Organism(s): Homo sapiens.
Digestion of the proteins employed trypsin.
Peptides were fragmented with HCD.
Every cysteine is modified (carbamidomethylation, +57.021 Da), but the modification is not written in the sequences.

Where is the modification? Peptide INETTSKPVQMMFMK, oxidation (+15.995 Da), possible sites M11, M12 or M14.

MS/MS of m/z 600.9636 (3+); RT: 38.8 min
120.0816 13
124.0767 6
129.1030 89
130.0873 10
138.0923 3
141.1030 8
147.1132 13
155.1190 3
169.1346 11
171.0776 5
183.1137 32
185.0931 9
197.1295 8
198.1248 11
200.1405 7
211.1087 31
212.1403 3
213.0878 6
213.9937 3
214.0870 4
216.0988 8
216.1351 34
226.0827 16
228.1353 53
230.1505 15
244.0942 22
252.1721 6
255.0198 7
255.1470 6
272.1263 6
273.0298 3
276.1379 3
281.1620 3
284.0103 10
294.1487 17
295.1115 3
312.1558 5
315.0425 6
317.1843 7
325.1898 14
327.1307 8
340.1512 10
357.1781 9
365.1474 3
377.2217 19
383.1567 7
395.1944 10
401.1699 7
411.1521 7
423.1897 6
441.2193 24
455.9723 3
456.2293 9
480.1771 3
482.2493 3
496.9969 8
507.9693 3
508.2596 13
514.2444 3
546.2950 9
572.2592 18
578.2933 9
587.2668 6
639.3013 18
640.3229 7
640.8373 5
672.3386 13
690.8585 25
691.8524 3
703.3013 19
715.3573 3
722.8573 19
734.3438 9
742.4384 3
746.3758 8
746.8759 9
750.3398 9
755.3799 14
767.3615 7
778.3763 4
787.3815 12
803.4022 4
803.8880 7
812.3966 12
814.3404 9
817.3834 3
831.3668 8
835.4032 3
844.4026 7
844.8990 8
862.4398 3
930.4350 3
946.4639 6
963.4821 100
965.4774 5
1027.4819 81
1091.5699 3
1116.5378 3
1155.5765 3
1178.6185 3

Ion(s) y2 at 294.1487 and y3 at 441.2193: match for M14, no match for M12. Supporting ion data: y2 at 294.1487, y3 at 441.2193 and y4 at 572.2592. Fit: M14, not M11. It is on M14, making the peptide INETTSKPVQMMFM[Oxidation]K.

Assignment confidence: high
Fragment matches:
963.4821  y8-CH4SO
129.1030  y1-H2O
1027.4819  y8
228.1353  b2
211.1087  b2-NH3
690.8585  y12-CH4SO(2+)
441.2193  y3
703.3013  y5
377.2217  y3-CH4SO
722.8573  y12(2+)
572.2592  y4
639.3013  y5-CH4SO
294.1487  y2
230.1505  y2-CH4SO
325.1898  int. PVQ
755.3799  y13-CH4SO(2+)
508.2596  y4-CH4SO
672.3386  y11(2+)
147.1132  y1
120.0816  F immonium
787.3815  y13(2+)
812.3966  y14-CH4SO(2+)
340.1512  b3-NH3
130.0873  y1-NH3
546.2950  y9-CH4SO(2+)
357.1781  b3
456.2293  int. PVQM
578.2933  y9(2+)
734.3438  int. PVQMMF
814.3404  y6-NH3
844.8990  y14(2+) M+1
831.3668  y6
200.1405  a2
317.1843  int. TSK
844.4026  y14(2+)
767.3615  y6-CH4SO
587.2668  int. PVQMM
778.3763  y13-H2O(2+)
1178.6185  y10-CH4SO
1155.5765  y9
514.2444  y8(2+)
930.4350  y7
276.1379  y2-H2O
835.4032  y14-H2O(2+)
482.2493  y8-CH4SO(2+)